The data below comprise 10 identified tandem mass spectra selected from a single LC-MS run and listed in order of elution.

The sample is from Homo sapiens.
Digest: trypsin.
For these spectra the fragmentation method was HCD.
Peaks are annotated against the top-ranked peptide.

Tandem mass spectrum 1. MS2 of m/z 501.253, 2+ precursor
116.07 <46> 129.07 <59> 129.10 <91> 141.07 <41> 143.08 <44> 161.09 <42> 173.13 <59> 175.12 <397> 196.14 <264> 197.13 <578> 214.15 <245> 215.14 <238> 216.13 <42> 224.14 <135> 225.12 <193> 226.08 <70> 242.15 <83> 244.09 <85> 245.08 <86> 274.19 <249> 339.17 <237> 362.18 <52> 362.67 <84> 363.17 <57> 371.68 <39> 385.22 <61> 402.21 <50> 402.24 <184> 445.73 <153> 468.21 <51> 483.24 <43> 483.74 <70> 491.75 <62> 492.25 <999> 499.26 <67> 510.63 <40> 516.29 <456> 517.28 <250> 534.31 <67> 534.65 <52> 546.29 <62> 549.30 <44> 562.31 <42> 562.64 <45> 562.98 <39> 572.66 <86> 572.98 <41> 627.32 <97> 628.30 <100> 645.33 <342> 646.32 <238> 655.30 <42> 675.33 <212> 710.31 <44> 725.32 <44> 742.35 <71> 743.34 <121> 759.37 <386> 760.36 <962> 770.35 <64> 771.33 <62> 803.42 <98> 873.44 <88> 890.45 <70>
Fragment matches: y(1) = 175.12, y(2) = 274.19, y(3) = 402.24, y(4) = 516.29, y(5) = 645.33, y(6) = 760.36, y(7) = 873.44, b(2) = 242.15, y(3)-NH3 = 385.22, y(4)-NH3 = 499.26, y(5)-H2O = 627.32, y(5)-NH3 = 628.30, y(6)-H2O = 742.35, y(6)-NH3 = 743.34, y(6)-H2O++ = 371.68, b(2)-H2O = 224.14, b(2)-NH3 = 225.12, b(3)-H2O = 339.17, b(4)-H2O = 468.21, b(6)-H2O = 710.31, a(2) = 214.15, precursor-H2O++ = 492.25, int(EN-H2O) = 226.08, int(EN) = 244.09, int(N(deam)E) = 245.08
Shortlist:
#1 QLN(deam)ENQVR, probability 95%
Molecular formula: C40H68N14O16 | Calculated mass: 1000.4938 Da | Matched intensity: 57% | Backbone bonds with an ion: 7 of 7 | Taxon: Homo sapiens | Observed mass: 1000.491 Da

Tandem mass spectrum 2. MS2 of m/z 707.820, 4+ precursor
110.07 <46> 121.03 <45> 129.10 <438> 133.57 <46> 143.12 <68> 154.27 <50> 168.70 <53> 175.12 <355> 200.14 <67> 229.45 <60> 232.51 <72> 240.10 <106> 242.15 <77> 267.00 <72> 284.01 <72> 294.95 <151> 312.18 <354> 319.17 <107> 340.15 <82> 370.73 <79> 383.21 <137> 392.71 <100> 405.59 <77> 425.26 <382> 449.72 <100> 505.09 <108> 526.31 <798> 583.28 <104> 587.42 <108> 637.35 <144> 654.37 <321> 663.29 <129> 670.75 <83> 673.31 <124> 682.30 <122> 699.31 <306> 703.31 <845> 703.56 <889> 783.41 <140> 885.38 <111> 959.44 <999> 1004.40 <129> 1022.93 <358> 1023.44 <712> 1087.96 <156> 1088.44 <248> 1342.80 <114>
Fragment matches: y(1) = 175.12, y(2) = 312.18, y(3) = 425.26, y(4) = 526.31, y(5) = 654.37, y(6) = 783.41, y(7)++ = 449.72, b(2) = 200.14, b(7)++ = 392.71, b(17)++ = 1022.93, b(17)+++ = 682.30, y(6)-H2O++ = 383.21, y(14)-NH3++ = 885.38, b(6)-H2O = 637.35, b(6)-H2O++ = 319.17, precursor-NH3++++ = 703.31, immonium H = 110.07, precursor-NH3++++ M+1 = 703.56, b(17)++ M+1 = 1023.44
Shortlist:
#1 KAAQQQEEQEEKEEEDDEQTLHR selected as M+1, probability 85%
Molecular formula: C113H179N35O50 | Calculated mass: 2826.2540 Da | Matched intensity: 59% | Backbone bonds with an ion: 9 of 22 | Taxon: Homo sapiens | Observed mass: 2827.251 Da (M+1 peak)

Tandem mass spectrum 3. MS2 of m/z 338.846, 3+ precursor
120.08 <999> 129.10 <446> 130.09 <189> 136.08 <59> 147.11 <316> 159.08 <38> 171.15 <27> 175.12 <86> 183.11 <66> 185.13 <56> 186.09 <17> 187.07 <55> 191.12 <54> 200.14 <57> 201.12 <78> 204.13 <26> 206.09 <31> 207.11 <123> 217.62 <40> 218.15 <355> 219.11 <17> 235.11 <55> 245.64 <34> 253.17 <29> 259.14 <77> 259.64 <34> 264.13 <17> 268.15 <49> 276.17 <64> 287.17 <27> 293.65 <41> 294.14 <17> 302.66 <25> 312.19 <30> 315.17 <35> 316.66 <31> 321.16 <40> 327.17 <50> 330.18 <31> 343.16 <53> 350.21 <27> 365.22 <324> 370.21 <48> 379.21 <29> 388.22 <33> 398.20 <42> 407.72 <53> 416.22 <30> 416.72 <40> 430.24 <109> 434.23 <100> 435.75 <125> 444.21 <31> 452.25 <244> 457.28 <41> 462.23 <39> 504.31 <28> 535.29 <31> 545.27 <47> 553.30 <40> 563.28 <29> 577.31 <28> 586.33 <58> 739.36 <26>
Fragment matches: y(1) = 147.11, y(2) = 218.15, y(3) = 365.22, y(3)++ = 183.11, y(4) = 452.25, y(5) = 553.30, y(7) = 739.36, y(8)++ = 434.23, b(2) = 276.17, b(4) = 462.23, b(5) = 563.28, y(1)-H2O = 129.10, y(1)-NH3 = 130.09, y(2)-H2O = 200.14, y(2)-NH3 = 201.12, y(4)-H2O++ = 217.62, y(5)-H2O = 535.29, y(5)-H2O++ = 268.15, b(2)-NH3 = 259.14, b(5)-H2O = 545.27, b(6)-H2O++ = 316.66, int(GE-CO) = 159.08, int(GE) = 187.07, int(FA-CO) = 191.12, int(SF-CO) = 207.11, int(FA) = 219.11, int(SF) = 235.11, int(KGE) = 315.17, immonium F = 120.08
Shortlist:
#1 FKGETSFAK, probability 99%
Molecular formula: C47H71N11O14 | Calculated mass: 1013.5182 Da | Matched intensity: 73% | Backbone bonds with an ion: 7 of 8 | Taxon: Homo sapiens | Observed mass: 1013.516 Da

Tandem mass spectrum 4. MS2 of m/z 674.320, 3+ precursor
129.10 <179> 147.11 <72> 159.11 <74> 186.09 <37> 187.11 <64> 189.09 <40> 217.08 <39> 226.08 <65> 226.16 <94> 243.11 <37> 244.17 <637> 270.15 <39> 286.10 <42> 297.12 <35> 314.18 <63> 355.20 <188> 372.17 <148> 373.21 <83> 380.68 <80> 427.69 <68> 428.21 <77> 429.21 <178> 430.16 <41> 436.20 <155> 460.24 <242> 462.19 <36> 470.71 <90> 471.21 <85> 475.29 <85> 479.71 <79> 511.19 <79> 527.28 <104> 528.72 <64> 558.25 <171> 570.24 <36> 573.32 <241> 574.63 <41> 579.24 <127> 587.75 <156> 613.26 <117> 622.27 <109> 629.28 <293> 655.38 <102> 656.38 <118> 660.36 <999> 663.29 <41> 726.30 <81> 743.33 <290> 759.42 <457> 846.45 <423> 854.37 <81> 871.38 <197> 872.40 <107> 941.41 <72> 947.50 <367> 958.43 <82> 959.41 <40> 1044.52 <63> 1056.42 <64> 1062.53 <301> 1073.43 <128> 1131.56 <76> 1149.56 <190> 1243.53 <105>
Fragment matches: y(1) = 147.11, y(2) = 244.17, y(3) = 373.21, y(3)++ = 187.11, y(4) = 460.24, y(5) = 573.32, y(6) = 660.36, y(7) = 759.42, y(8) = 846.45, y(9) = 947.50, y(10) = 1062.53, y(11) = 1149.56, b(3) = 314.18, b(4) = 429.21, b(5) = 558.25, b(6) = 629.28, b(7) = 743.33, b(7)++ = 372.17, b(8) = 871.38, b(8)++ = 436.20, b(9) = 958.43, b(9)++ = 479.71, b(11)++ = 587.75, y(1)-H2O = 129.10, y(2)-H2O = 226.16, y(3)-H2O = 355.20, y(10)-H2O = 1044.52, y(11)-H2O = 1131.56, b(7)-NH3 = 726.30, b(8)-NH3 = 854.37, b(8)-NH3++ = 427.69, b(9)-H2O++ = 470.71, b(10)-NH3 = 1056.42, b(10)-NH3++ = 528.72, b(11)-NH3++ = 579.24, int(AN) = 186.09, int(TS) = 189.09, int(DT) = 217.08, int(NQ) = 243.11, int(ANDE) = 430.16
Shortlist:
#1 KANDEANQSDTSVSLSEPK selected as M+1, probability 90%
Molecular formula: C81H134N24O36 | Calculated mass: 2018.9393 Da | Matched intensity: 80% | Backbone bonds with an ion: 16 of 18 | Taxon: Homo sapiens | Observed mass: 2019.938 Da (M+1 peak)

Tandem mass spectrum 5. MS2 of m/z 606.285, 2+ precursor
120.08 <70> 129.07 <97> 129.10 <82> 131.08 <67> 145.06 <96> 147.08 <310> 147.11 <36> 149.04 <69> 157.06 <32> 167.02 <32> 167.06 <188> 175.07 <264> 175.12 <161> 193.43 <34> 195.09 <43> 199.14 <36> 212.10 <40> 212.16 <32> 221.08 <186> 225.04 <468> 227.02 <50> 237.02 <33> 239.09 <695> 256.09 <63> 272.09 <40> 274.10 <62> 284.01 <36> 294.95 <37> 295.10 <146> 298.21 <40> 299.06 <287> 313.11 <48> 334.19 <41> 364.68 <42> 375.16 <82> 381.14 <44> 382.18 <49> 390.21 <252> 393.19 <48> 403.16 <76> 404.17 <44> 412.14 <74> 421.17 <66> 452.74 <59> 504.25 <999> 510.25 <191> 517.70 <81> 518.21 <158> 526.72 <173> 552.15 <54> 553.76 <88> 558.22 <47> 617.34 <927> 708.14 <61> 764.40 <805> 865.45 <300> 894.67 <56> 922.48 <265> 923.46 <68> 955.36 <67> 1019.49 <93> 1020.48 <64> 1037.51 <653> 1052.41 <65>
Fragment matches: y(1) = 175.12, y(3) = 390.21, y(4) = 504.25, y(5) = 617.34, y(6) = 764.40, y(7) = 865.45, y(8) = 922.48, y(9) = 1037.51, b(2) = 175.07, y(8)-H2O++ = 452.74, y(9)-H2O = 1019.49, y(9)-NH3 = 1020.48, y(9)-H2O++ = 510.25, y(10)-H2O++ = 553.76, b(2)-H2O = 157.06, b(3)-H2O = 272.09, a(2) = 147.08, int(N(deam)GT-H2O) = 256.09, int(N(deam)GT) = 274.10, int(N(deam)GTF) = 421.17, immonium F = 120.08
Shortlist:
#1 SSN(deam)GTFINSQR, probability 99%
Molecular formula: C49H78N16O20 | Calculated mass: 1210.5578 Da | Matched intensity: 58% | Backbone bonds with an ion: 8 of 10 | Taxon: Homo sapiens | Observed mass: 1210.555 Da

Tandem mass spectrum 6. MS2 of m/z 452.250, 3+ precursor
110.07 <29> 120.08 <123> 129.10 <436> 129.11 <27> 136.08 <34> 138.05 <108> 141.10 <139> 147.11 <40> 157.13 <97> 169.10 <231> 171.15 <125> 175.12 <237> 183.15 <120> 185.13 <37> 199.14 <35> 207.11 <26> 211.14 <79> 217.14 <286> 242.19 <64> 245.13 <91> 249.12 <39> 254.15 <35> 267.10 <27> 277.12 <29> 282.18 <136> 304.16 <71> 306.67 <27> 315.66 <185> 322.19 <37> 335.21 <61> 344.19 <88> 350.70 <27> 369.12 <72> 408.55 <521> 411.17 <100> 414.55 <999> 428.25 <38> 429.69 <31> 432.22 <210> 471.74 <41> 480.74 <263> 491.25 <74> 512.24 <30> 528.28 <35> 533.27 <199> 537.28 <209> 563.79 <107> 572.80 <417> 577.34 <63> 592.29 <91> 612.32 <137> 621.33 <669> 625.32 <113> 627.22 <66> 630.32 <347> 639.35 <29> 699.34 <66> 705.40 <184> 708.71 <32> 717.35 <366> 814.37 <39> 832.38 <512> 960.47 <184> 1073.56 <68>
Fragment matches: y(1) = 175.12, y(2) = 304.16, y(3) = 432.22, y(4) = 533.27, y(5) = 630.32, y(5)++ = 315.66, y(6) = 717.35, y(7) = 832.38, y(8) = 960.47, y(8)++ = 480.74, y(9) = 1073.56, y(9)++ = 537.28, y(10)++ = 572.80, y(11)++ = 621.33, y(11)+++ = 414.55, b(2) = 211.14, b(3) = 282.18, y(6)-H2O = 699.34, y(7)-H2O = 814.37, y(8)-H2O++ = 471.74, y(9)-H2O++ = 528.28, y(10)-H2O++ = 563.79, y(11)-H2O++ = 612.32, a(2) = 183.15, int(PA-CO) = 141.10, int(AL-CO) = 157.13, int(PA) = 169.10, int(AL) = 185.13, int(LK) = 242.19, int(ALKD) = 428.25
Shortlist:
#1 LPALKDSPTQER, probability 99%
Molecular formula: C58H99N17O20 | Calculated mass: 1353.7252 Da | Matched intensity: 67% | Backbone bonds with an ion: 11 of 11 | Taxon: Homo sapiens | Observed mass: 1353.728 Da

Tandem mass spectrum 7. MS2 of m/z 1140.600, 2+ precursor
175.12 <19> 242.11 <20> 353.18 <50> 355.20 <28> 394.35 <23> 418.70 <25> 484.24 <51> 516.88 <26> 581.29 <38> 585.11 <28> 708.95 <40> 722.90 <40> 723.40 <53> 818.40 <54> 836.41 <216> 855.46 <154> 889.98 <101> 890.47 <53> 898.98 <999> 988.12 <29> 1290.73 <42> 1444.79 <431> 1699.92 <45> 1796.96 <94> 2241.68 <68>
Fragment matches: y(1) = 175.12, y(9) = 855.46, y(14) = 1290.73, y(16) = 1444.79, y(16)++ = 722.90, y(19) = 1699.92, y(20) = 1796.96, y(20)++ = 898.98, b(3) = 242.11, b(4) = 355.20, b(5) = 484.24, b(6) = 581.29, b(9) = 836.41, y(20)-H2O++ = 889.98, y(20)-NH3++ = 890.47, b(9)-H2O = 818.40, int(PPGT) = 353.18, y(16)++ M+1 = 723.40
Shortlist:
#1 PSGLEPPGTPGPGPALPLGAASSPR, probability 90%
Molecular formula: C101H162N28O32 | Calculated mass: 2279.1910 Da | Matched intensity: 91% | Backbone bonds with an ion: 8 of 24 | Taxon: Homo sapiens | Observed mass: 2279.185 Da

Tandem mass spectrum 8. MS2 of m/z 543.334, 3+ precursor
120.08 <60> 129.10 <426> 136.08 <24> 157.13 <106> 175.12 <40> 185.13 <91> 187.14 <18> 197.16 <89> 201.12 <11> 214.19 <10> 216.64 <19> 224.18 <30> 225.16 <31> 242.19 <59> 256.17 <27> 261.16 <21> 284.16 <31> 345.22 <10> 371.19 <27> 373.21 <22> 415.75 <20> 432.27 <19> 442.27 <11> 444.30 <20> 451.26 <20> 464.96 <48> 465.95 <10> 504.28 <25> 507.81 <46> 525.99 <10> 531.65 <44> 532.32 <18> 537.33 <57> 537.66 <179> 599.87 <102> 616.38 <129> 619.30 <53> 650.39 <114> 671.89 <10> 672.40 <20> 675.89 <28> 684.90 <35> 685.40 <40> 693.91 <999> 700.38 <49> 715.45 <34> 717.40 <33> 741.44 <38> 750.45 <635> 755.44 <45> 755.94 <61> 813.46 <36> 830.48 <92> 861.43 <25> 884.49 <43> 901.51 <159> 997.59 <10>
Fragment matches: y(1) = 175.12, y(3) = 432.27, y(3)++ = 216.64, y(6) = 717.40, y(7) = 830.48, y(7)++ = 415.75, y(8)++ = 451.26, y(9)++ = 507.81, y(11)++ = 599.87, y(12)++ = 650.39, y(13)++ = 693.91, y(14)++ = 750.45, b(2) = 242.19, y(6)-NH3 = 700.38, y(7)-NH3 = 813.46, y(8)-NH3 = 884.49, y(9)-NH3 = 997.59, y(13)-H2O++ = 684.90, y(14)-H2O++ = 741.44, b(2)-H2O = 224.18, b(2)-NH3 = 225.16, a(2) = 214.19, precursor-H2O+++ = 537.33, precursor-NH3+++ = 537.66, int(IA-CO) = 157.13, int(IA) = 185.13, int(LS) = 201.12, int(ALA) = 256.17, int(STIA) = 373.21, y(13)-H2O++ M+1 = 685.40
Shortlist:
#1 KLSTIALALGVERTR, probability 99%
Molecular formula: C71H130N22O21 | Calculated mass: 1626.9781 Da | Matched intensity: 67% | Backbone bonds with an ion: 10 of 14 | Observed mass: 1626.980 Da

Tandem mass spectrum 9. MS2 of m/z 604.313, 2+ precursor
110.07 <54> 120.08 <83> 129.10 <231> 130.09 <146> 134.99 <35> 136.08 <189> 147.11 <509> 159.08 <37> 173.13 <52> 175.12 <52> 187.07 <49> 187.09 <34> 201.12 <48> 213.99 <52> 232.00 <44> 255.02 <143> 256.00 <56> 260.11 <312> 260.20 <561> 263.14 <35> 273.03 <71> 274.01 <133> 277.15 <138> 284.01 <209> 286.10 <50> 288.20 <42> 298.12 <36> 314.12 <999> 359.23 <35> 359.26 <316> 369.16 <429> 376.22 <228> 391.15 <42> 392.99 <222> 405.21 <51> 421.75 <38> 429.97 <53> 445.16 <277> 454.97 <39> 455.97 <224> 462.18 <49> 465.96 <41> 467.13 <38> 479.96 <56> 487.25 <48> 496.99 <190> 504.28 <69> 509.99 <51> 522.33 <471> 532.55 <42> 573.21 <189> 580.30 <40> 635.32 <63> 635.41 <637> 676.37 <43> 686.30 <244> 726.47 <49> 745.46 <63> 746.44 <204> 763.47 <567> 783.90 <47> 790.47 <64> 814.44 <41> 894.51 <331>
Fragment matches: y(1) = 147.11, y(2) = 260.20, y(3) = 359.26, y(4) = 522.33, y(5) = 635.41, y(6) = 763.47, y(7) = 894.51, b(3) = 314.12, b(4) = 445.16, b(5) = 573.21, b(6) = 686.30, y(1)-H2O = 129.10, y(1)-NH3 = 130.09, y(6)-NH3 = 746.44, int(MQ) = 260.11, int(YV) = 263.14, int(LY) = 277.15, int(LYV) = 376.22, int(MMQ) = 391.15, int(QLY) = 405.21, int(AMMQ) = 462.18, int(QLYV) = 504.28, immonium Y = 136.08
Shortlist:
#1 (pyro)-QAMMQLYVLK, probability 99%
Molecular formula: C55H90N12O14S2 | Calculated mass: 1206.6141 Da | Matched intensity: 68% | Backbone bonds with an ion: 7 of 9 | Taxon: Homo sapiens | Observed mass: 1206.611 Da

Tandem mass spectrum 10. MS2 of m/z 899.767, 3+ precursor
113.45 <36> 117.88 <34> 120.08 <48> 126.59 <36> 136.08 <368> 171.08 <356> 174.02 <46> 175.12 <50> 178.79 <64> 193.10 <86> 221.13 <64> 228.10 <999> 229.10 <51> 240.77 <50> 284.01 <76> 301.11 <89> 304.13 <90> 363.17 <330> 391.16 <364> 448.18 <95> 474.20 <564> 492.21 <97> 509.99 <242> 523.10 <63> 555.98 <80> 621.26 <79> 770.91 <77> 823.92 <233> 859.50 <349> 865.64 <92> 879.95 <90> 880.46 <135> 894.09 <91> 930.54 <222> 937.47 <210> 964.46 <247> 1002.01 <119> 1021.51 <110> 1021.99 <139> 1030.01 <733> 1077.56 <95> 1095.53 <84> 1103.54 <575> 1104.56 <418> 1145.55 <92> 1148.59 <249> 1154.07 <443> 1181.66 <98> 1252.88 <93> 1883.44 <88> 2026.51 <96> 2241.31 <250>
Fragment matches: y(1) = 175.12, y(8) = 859.50, y(9) = 930.54, y(16)++ = 879.95, y(17)++ = 937.47, y(19)++ = 1030.01, y(20)++ = 1103.54, y(21)++ = 1154.07, b(2) = 171.08, b(3) = 228.10, b(4) = 391.16, b(5) = 492.21, y(19)-NH3++ = 1021.51, y(21)-NH3++ = 1145.55, b(5)-H2O = 474.20, b(6)-H2O = 621.26, a(4) = 363.17, precursor-NH3+++ = 894.09, int(GQD) = 301.11, int(FGQD) = 448.18, immonium F = 120.08, immonium Y = 136.08
Shortlist:
#1 (ac)-GAGYTFGQDISETFNHANGLTLVSR, probability 90%
Molecular formula: C118H177N33O40 | Calculated mass: 2696.2831 Da | Matched intensity: 64% | Backbone bonds with an ion: 10 of 24 | Observed mass: 2696.279 Da